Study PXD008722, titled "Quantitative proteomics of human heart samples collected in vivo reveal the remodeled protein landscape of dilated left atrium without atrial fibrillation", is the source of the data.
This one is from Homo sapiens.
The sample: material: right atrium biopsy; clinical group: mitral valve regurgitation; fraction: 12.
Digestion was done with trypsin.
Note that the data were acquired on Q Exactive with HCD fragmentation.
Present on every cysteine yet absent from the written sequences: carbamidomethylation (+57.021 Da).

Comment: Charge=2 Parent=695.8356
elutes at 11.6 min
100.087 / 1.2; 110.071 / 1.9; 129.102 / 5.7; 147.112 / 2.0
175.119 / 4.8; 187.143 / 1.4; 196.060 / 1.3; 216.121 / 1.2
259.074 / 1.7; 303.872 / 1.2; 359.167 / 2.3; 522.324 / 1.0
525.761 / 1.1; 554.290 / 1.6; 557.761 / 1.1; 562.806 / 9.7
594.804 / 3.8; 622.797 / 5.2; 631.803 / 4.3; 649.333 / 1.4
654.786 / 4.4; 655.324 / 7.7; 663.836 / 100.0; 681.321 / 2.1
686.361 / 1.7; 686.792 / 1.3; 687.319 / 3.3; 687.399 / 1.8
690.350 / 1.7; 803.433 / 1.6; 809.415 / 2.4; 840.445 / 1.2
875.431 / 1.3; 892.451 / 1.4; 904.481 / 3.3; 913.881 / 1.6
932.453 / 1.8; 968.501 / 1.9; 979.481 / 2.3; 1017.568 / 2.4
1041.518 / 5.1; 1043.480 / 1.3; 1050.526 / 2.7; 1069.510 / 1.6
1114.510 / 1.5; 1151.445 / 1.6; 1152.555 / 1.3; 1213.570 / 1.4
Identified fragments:
* 175.12 = y1
* 594.80 = y9^2+
* 359.17 = b3
* 875.43 = b7
* 932.45 = b8
* 1069.51 = b9
* 840.45 = y7-CH4SO
* 968.50 = y8-CH4SO
* 562.81 = y9-CH4SO^2+
* 1152.56 = b10-CH4SO
* 1041.52 = a9
* 663.84 = parent-CH4SO^2+
* 687.32 = parent-NH3^2+
* 110.07 = immonium H
Plausible peptides:
- SDRQQFLGHM(+15.99)R, 0.90
Modifications: oxidation on M10 | Chemical formula: C57H91N21O18S | Monoisotopic mass: 1389.6572 Da | Cleavages seen: 6 of 10 | Source protein: Aspartyl/asparaginyl beta-hydroxylase (ASPH, Q12797)